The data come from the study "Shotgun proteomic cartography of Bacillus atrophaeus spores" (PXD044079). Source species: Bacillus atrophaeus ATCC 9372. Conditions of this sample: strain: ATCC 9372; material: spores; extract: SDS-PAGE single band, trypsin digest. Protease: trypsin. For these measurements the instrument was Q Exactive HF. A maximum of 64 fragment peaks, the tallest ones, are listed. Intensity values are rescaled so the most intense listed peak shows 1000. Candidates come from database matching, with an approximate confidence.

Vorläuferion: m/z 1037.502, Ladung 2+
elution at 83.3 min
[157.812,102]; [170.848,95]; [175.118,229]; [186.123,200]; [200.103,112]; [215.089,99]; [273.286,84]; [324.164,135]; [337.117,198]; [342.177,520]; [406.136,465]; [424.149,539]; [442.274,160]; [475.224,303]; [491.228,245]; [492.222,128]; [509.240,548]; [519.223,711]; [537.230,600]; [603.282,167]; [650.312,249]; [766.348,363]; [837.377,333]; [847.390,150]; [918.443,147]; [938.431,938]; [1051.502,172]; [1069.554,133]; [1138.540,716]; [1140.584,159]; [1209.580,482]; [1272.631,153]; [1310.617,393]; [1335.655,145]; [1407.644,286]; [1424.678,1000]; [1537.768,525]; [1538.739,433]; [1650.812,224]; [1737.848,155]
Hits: unknown